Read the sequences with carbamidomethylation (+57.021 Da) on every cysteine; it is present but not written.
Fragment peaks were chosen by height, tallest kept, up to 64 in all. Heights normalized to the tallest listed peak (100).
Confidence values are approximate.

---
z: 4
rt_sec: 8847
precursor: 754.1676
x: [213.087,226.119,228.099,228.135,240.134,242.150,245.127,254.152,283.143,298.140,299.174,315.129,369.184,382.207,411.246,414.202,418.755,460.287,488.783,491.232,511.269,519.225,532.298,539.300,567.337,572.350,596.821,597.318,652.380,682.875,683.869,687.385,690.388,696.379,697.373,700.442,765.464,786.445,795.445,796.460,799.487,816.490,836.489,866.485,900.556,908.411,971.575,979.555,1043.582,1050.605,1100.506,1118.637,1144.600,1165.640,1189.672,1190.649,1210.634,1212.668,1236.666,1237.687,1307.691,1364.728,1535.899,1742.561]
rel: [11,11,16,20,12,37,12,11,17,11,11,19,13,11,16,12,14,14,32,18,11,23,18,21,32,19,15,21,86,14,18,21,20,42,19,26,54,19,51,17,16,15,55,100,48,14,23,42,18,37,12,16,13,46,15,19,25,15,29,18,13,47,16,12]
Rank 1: RPDAVIIATGSEVGLAVGAADALAVEGVHVR
ID confidence: almost certain
Other contenders: n/a
Mass error: +1.9 ppm
Backbone bonds with an ion: 18 of 30
Protein match: Transketolase (cbbT2, Q1LJ23)
Organism: Cupriavidus metallidurans
Matched peaks: 213.087 = internal PD; 228.135 = internal AVG; 242.150 = internal GLA; 315.129 = internal GAAD; 369.184 = b3; 411.246 = y3; 418.755 = b8++; 488.783 = b10-H2O++; 532.298 = b11-H2O++; 539.300 = b5; 567.337 = y5; 596.821 = b12-H2O++; 597.318 = b12-NH3++; 652.380 = b6; 682.875 = y14++; 683.869 = b14++; 696.379 = y6; 765.464 = b7; 795.445 = y7; 836.489 = b8; 866.485 = y8; 979.555 = y9; 1050.605 = y10; 1165.640 = y11; 1210.634 = b12; 1236.666 = y12; 1307.691 = y13; 1364.728 = y14

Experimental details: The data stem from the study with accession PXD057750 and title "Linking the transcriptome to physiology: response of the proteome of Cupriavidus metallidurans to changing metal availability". The analysed material came from Cupriavidus metallidurans CH34. Experimental condition: medium: Tris-buffered mineral salt medium with sodium gluconate. The peptides come from proteins digested with trypsin. Instrument used: Orbitrap Exploris 480. Fragmentation used: HCD.